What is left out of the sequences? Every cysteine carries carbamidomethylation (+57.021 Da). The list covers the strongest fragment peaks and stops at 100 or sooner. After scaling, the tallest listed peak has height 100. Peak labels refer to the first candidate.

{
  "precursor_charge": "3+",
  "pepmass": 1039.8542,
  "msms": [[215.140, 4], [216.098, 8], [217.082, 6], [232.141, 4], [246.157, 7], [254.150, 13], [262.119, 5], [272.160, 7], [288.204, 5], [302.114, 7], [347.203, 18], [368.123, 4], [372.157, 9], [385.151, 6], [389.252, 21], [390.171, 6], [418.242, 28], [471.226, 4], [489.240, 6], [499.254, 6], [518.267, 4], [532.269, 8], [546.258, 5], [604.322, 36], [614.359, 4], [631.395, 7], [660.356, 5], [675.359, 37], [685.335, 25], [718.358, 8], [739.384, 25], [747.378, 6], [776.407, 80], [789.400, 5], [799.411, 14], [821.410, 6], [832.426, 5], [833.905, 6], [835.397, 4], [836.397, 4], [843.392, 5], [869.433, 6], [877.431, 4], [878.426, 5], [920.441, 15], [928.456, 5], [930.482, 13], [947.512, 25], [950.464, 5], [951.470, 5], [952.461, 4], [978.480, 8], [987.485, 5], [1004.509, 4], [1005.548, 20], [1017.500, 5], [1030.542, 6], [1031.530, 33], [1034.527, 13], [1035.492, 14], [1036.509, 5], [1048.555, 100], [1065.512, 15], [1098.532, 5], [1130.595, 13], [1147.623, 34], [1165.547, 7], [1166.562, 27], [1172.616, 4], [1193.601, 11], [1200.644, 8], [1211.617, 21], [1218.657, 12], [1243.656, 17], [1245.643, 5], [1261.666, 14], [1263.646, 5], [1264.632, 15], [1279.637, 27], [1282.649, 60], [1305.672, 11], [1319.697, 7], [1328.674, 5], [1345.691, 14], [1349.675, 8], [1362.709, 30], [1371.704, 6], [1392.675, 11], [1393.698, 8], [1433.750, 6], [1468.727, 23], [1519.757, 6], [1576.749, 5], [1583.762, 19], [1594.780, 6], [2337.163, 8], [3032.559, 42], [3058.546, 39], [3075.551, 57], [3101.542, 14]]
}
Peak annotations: 246.157 y2, 347.203 y3, 418.242 y4, 604.322 y5, 675.359 y6, 776.407 y7, 947.512 y8, 1048.555 y9, 1147.623 y10, 1261.666 y11, 1362.709 y12, 1433.750 y13, 390.171 b3, 489.240 b4, 739.384 b6, 951.470 b8, 1098.532 b9, 1211.617 b10, 1282.649 b11, 1468.727 b12, 1583.762 b13, 878.426 b15++, 930.482 y8-NH3, 1030.542 y9-H2O, 1031.530 y9-NH3, 1130.595 y10-NH3, 1243.656 y11-H2O, 1345.691 y12-NH3, 372.157 b3-H2O, 471.226 b4-H2O, 1034.527 b9-CH4SO, 1193.601 b10-H2O, 1218.657 b11-CH4SO, 1264.632 b11-H2O, 1519.757 b13-CH4SO, 833.905 b14-H2O++, 215.140 a2, 216.098 int. TN, 217.082 int. DT, 302.114 int. WD
Sequences that fit: {"ELM[Oxidation]VIHPDFLAWDTATNVTK[Carbamyl]TAWATAR": 0.90}
PTMs: oxidation on M3 and carbamylation on K20 | Chemical formula: C140H213N37O42S | Error: +0.6 ppm | Share of listed intensity explained: 56% | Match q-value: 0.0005 | Source protein: Phage tail sheath protein (HWQ14_08380, A0A7H8UCX9) | Protein positions: 186-212 | Species: Enterobacter cloacae | Observed mass: 3116.541 Da | Residues the ladder does not order: E1-M3, I5-H6, P7-D8, A26-R27

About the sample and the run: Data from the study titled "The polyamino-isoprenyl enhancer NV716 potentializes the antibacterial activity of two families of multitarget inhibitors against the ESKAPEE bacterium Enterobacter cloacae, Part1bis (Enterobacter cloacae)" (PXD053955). Derived from Enterobacter cloacae. Sample details: strain: ATCC 23355; material: cell lysate; extract: streptavidin enrichment of click-labelled proteins. Peptides were generated by digestion with trypsin. Mass spectrometer: Q Exactive Plus. Processing: isotope clusters collapsed and converted to charge 1; other peaks left as measured.